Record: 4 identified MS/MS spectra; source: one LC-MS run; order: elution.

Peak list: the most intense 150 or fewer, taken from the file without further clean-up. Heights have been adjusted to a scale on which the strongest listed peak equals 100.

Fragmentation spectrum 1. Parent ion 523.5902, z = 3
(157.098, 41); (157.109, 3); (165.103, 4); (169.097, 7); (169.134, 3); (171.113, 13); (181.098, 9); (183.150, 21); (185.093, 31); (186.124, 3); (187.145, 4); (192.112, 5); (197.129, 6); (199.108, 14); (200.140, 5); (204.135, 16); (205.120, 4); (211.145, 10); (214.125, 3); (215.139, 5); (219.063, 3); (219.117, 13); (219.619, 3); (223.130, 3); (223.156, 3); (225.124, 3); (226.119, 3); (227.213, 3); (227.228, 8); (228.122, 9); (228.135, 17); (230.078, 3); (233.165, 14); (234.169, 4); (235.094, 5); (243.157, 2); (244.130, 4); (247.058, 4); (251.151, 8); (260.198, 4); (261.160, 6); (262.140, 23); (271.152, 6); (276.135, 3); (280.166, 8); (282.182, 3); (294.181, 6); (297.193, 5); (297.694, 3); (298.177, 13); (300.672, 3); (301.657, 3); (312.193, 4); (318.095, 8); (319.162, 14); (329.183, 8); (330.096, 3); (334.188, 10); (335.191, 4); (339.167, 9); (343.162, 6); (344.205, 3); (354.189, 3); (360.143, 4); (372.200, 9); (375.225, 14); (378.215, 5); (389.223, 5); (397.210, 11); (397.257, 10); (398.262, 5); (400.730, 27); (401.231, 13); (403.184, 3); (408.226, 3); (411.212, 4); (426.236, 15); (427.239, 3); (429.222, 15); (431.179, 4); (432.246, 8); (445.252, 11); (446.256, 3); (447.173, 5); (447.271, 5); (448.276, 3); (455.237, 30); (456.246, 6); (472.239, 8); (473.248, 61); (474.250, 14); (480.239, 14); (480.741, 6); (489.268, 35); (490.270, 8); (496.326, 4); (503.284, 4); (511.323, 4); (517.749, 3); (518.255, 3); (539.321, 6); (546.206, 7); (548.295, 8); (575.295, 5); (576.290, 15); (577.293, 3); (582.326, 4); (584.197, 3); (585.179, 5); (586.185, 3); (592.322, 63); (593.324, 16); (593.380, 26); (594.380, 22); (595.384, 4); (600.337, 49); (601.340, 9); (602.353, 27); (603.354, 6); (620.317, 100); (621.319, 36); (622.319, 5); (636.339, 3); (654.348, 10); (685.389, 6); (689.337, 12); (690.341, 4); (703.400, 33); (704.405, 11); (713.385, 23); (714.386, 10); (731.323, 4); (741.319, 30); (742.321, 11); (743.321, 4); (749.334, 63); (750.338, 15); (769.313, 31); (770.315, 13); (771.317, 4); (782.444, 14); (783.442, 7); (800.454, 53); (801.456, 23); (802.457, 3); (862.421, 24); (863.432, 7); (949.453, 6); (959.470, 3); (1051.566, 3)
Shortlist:
1. RNTTFC[+45.9877]PTINLDK | 90%
Neutral mass: 1567.749 Da
Ions assigned:
228.122: b(4)-H2O(2+)
243.157: a(2)
244.130: y(2)-H2O
262.140: y(2)
271.152: b(2)
294.181: int(PTI-H2O)
301.657: b(5)-H2O(2+)
312.193: int(PTI)
329.183: int(TIN)
343.162: int(NLD)
344.205: a(3)
354.189: b(3)-H2O
372.200: b(3)
375.225: y(3)
400.730: y(7)(2+)
401.231: y(7)(2+) iso1
426.236: int(PTIN)
427.239: int(PTIN) iso1
445.252: a(4)
446.256: a(4) iso1
455.237: b(4)-H2O
456.246: int(INLD)
472.239: y(4)-NH3
473.248: b(4)
474.250: b(4) iso1
489.268: y(4)
490.270: y(4) iso1
539.321: int(PTINL)
592.322: a(5)
593.324: a(5) iso1
602.353: y(5)
603.354: y(5) iso1
620.317: b(5)
621.319: b(5) iso1
622.319: b(5) iso2
654.348: int(PTINLD)
685.389: y(6)-H2O
703.400: y(6)
704.405: y(6) iso1
741.319: a(6)
742.321: a(6) iso1
743.321: a(6) iso2
769.313: b(6)
770.315: b(6) iso1
771.317: b(6) iso2
782.444: y(7)-H2O
783.442: y(7)-H2O iso1
800.454: y(7)
801.456: y(7) iso1
802.457: y(7) iso2
949.453: y(8)

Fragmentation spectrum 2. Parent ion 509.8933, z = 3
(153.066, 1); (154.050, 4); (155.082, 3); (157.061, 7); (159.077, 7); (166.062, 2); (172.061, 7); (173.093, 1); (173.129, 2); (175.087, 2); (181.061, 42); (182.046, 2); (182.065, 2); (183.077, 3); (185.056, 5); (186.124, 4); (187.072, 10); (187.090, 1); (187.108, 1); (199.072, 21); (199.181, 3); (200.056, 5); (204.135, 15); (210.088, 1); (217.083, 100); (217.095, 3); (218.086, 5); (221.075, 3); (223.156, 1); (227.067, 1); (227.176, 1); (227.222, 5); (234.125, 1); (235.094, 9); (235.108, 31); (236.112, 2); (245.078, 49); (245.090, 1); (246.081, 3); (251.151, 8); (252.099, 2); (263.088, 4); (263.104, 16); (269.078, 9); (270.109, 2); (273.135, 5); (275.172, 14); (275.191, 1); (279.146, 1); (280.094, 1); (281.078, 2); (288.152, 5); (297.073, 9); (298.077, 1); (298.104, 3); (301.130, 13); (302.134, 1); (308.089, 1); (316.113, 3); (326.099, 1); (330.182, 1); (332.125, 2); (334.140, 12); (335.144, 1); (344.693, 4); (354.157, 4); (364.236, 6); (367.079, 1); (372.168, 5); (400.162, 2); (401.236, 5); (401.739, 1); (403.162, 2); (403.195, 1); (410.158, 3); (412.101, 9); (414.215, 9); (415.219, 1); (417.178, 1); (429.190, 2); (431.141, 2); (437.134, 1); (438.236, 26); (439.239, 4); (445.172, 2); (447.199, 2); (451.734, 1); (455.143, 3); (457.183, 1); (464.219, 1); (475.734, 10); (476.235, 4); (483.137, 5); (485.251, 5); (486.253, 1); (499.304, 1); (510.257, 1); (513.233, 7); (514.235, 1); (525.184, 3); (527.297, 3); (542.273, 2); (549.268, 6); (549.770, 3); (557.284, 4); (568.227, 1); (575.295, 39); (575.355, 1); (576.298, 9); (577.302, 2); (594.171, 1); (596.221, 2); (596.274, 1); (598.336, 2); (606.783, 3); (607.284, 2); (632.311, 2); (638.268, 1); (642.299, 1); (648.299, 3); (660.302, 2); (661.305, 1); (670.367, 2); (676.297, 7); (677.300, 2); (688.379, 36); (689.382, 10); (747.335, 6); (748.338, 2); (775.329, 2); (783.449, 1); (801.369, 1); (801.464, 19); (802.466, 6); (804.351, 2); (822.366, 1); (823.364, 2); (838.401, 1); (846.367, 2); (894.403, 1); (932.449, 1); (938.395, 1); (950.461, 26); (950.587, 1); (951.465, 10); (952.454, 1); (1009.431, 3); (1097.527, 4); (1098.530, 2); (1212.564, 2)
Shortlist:
1. DEADFC[+45.9877]IIHYAGK | 90%
Neutral mass: 1526.658 Da
Ions assigned:
159.077: int(AD-CO)
186.124: y(2)-H2O
187.072: int(AD)
187.108: y(2)-NH3
199.181: int(II-CO)
204.135: y(2)
217.083: a(2)
218.086: a(2) iso1
223.156: int(IH-CO)
227.067: b(2)-H2O
227.176: int(II)
235.094: int(C[+45.9877]I-CO)
235.108: int(YA)
236.112: int(YA) iso1
245.078: b(2)
246.081: b(2) iso1
251.151: int(IH)
263.088: int(C[+45.9877]I)
263.104: int(DF)
269.078: int(FC[+45.9877]-CO)
273.135: int(HY-CO)
275.172: y(3)
288.152: y(5)(2+)
297.073: int(FC[+45.9877])
298.077: int(FC[+45.9877]) iso1
298.104: b(3)-H2O
301.130: int(HY)
302.134: int(HY) iso1
316.113: b(3)
334.140: int(ADF)
335.144: int(ADF) iso1
344.693: y(6)(2+)
364.236: int(IIH)
372.168: int(HYA)
401.236: y(7)(2+)
401.739: y(7)(2+) iso1
410.158: int(FC[+45.9877]I)
412.101: int(DFC[+45.9877])
414.215: int(IHY)
415.219: int(IHY) iso1
429.190: int(HYAG)
431.141: b(4)
438.236: y(4)
439.239: y(4) iso1
475.734: y(8)(2+)
476.235: y(8)(2+) iso1
483.137: int(ADFC[+45.9877])
485.251: int(IHYA)
486.253: int(IHYA) iso1
513.233: int(C[+45.9877]IIH)
514.235: int(C[+45.9877]IIH) iso1
525.184: int(DFC[+45.9877]I)
527.297: int(IIHY)
549.268: y(9)(2+)
549.770: y(9)(2+) iso1
575.295: y(5)
576.298: y(5) iso1
577.302: y(5) iso2
606.783: y(10)(2+)
607.284: y(10)(2+) iso1
642.299: y(11)(2+)
688.379: y(6)
689.382: y(6) iso1
801.464: y(7)
802.466: y(7) iso1
950.461: y(8)
951.465: y(8) iso1
1097.527: y(9)
1098.530: y(9) iso1
1212.564: y(10)

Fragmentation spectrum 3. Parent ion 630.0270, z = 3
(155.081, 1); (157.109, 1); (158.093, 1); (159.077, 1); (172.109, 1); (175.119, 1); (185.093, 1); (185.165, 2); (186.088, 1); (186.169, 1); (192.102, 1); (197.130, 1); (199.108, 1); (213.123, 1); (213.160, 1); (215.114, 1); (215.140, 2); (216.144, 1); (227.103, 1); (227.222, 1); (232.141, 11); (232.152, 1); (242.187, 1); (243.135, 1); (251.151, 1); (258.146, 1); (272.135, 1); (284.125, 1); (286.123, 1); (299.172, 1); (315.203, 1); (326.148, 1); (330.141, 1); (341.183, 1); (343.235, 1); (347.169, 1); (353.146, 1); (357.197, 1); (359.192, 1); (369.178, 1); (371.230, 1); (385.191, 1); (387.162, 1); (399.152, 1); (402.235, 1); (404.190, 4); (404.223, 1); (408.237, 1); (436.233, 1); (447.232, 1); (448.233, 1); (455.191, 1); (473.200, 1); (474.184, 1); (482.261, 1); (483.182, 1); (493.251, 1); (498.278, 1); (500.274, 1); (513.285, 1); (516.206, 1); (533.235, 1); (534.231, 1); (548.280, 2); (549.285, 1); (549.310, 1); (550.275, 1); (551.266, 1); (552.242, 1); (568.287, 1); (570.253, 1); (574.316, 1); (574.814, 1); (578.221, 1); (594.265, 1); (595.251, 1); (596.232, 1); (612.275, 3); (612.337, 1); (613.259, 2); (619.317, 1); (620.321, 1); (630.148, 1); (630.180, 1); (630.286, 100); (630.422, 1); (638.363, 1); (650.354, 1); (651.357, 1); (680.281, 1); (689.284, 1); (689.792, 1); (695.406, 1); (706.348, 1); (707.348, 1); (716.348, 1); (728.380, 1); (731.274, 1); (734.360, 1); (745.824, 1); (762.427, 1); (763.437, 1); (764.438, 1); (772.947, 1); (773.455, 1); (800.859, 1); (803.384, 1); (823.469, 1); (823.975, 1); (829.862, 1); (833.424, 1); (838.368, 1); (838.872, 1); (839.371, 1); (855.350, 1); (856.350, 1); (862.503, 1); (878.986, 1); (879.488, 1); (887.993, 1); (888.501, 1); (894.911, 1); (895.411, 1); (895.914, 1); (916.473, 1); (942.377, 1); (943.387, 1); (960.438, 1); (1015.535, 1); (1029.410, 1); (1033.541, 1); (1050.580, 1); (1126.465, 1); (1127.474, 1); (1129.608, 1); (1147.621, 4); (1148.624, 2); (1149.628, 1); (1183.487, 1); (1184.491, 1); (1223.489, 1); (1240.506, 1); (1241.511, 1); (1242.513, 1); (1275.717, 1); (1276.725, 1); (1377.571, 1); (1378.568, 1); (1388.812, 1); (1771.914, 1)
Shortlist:
1. IETGVLKPGMVLTFSPAK | 99%
Precursor error: +2.8 ppm
Matched intensity: 11%
Bond coverage: 13 of 17
Neutral mass: 1887.059 Da
Ions assigned:
215.140: a(2)
216.144: a(2) iso1
243.135: b(2)
258.146: int(TGV)
286.123: int(PGM)
315.203: y(3)
371.230: b(7)(2+)
385.191: int(PGMV)
402.235: y(4)
482.261: b(5)-H2O
498.278: int(PGMVL)
500.274: b(5)
549.310: y(5)
574.316: y(11)(2+)
574.814: y(11)(2+) iso1
638.363: y(12)(2+)
650.354: y(6)
651.357: y(6) iso1
763.437: y(7)
764.438: y(7) iso1
772.947: y(15)(2+)
773.455: y(15)(2+) iso1
823.469: y(16)(2+)
823.975: y(16)(2+) iso1
862.503: y(8)
878.986: y(17)-H2O(2+)
879.488: y(17)-H2O(2+) iso1
887.993: y(17)(2+)
888.501: y(17)(2+) iso1
1033.541: y(10)-NH3
1050.580: y(10)
1129.608: y(11)-H2O
1147.621: y(11)
1148.624: y(11) iso1
1149.628: y(11) iso2
1275.717: y(12)
1276.725: y(12) iso1
1388.812: y(13)

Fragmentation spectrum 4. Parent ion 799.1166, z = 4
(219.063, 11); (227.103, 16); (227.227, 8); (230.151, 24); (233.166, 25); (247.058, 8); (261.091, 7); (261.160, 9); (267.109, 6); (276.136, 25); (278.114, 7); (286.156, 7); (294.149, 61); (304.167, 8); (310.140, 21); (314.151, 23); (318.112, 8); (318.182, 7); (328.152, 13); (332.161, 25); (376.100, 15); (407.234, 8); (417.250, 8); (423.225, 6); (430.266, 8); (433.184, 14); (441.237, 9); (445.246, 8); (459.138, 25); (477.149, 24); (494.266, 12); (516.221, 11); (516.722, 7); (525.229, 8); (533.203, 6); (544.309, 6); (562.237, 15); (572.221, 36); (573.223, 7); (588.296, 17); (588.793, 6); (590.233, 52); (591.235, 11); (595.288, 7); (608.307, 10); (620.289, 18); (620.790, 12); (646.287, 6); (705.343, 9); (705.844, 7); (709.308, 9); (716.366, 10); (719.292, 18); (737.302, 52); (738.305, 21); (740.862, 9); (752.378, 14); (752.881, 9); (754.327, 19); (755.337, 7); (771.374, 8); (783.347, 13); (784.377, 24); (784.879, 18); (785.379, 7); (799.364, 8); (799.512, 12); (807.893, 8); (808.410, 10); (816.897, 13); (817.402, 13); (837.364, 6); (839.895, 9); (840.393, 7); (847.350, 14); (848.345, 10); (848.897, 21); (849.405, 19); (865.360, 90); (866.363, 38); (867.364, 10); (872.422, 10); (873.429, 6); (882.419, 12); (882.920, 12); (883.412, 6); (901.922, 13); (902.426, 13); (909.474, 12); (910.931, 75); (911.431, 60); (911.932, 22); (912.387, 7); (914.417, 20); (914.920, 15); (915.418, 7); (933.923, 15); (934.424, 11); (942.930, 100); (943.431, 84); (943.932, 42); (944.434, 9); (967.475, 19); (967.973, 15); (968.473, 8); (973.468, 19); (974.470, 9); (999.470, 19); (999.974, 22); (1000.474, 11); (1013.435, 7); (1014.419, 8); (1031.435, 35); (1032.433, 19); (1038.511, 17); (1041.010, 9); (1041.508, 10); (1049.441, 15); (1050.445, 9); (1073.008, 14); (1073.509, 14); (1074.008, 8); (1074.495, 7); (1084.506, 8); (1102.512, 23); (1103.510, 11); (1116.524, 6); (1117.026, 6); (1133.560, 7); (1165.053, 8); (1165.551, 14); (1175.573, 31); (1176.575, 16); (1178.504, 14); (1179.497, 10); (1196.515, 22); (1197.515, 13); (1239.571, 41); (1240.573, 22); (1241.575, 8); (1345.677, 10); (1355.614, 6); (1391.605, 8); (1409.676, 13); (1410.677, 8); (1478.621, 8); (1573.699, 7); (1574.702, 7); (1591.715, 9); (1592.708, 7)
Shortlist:
1. C[+45.9877]PETLFQPSFIGMESAGIHETTYNSIM[+15.9949]K | 85%
2. something unlisted | 15%
Neutral mass: 3192.437 Da
Ions assigned:
219.063: a(2)
227.103: int(PE)
230.151: y(2)-CH4SO
233.166: int(LF-CO)
247.058: b(2)
261.091: int(ME)
261.160: int(LF)
267.109: int(HE)
276.136: int(FQ)
278.114: int(YN)
294.149: y(2)
310.140: int(PET-H2O)
314.151: int(PSF-H2O)
318.112: int(GME)
318.182: int(FIG)
328.152: int(PET)
332.161: int(PSF)
376.100: b(3)
407.234: y(3)
430.266: y(4)-CH4SO
441.237: int(PETL)
445.246: int(PSFI)
459.138: b(4)-H2O
477.149: b(4)
494.266: y(4)
544.309: y(5)-CH4SO
562.237: a(5)
572.221: b(5)-H2O
573.223: b(5)-H2O iso1
590.233: b(5)
591.235: b(5) iso1
608.307: y(5)
620.289: y(10)(2+)
620.790: y(10)(2+) iso1
705.343: y(12)(2+)
705.844: y(12)(2+) iso1
709.308: a(6)
716.366: int(PETLFQ)
719.292: b(6)-H2O
737.302: b(6)
738.305: b(6) iso1
740.862: y(13)(2+)
752.378: y(14)-CH4SO(2+)
752.881: y(14)-CH4SO(2+) iso1
771.374: y(6)
784.377: y(14)(2+)
784.879: y(14)(2+) iso1
785.379: y(14)(2+) iso2
816.897: y(15)-CH4SO(2+)
817.402: y(15)-CH4SO(2+) iso1
837.364: a(7)
839.895: y(15)-H2O(2+)
840.393: y(15)-H2O(2+) iso1
847.350: b(7)-H2O
848.897: y(15)(2+)
849.405: y(15)(2+) iso1
865.360: b(7)
866.363: b(7) iso1
867.364: b(7) iso2
872.422: y(7)
873.429: y(7) iso1
882.419: y(16)-CH4SO(2+)
882.920: y(16)-CH4SO(2+) iso1
909.474: y(8)-CH4SO
910.931: y(17)-CH4SO(2+)
911.431: y(17)-CH4SO(2+) iso1
911.932: y(17)-CH4SO(2+) iso2
914.417: y(16)(2+)
914.920: y(16)(2+) iso1
915.418: y(16)(2+) iso2
933.923: y(17)-H2O(2+)
934.424: y(17)-H2O(2+) iso1
942.930: y(17)(2+)
943.431: y(17)(2+) iso1
943.932: y(17)(2+) iso2
944.434: y(17)(2+) iso3
967.475: y(18)-CH4SO(2+)
967.973: y(18)-CH4SO(2+) iso1
968.473: y(18)-CH4SO(2+) iso2
973.468: y(8)
974.470: y(8) iso1
999.470: y(18)(2+)
999.974: y(18)(2+) iso1
1000.474: y(18)(2+) iso2
1031.435: b(9)-H2O
1032.433: b(9)-H2O iso1
1038.511: y(9)-CH4SO
1041.010: y(19)-CH4SO(2+)
1041.508: y(19)-CH4SO(2+) iso1
1049.441: b(9)
1050.445: b(9) iso1
1073.008: y(19)(2+)
1073.509: y(19)(2+) iso1
1074.008: y(19)(2+) iso2
1084.506: y(9)-H2O
1102.512: y(9)
1103.510: y(9) iso1
1116.524: y(20)(2+)
1117.026: y(20)(2+) iso1
1165.053: y(21)(2+)
1165.551: y(21)(2+) iso1
1175.573: y(10)-CH4SO
1176.575: y(10)-CH4SO iso1
1178.504: b(10)-H2O
1179.497: b(10)-H2O iso1
1196.515: b(10)
1197.515: b(10) iso1
1239.571: y(10)
1240.573: y(10) iso1
1241.575: y(10) iso2
1345.677: y(12)-CH4SO
1409.676: y(12)
1410.677: y(12) iso1

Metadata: Organism(s): Danio rerio. Protease for the digest: trypsin. Which fragmentation method? HCD.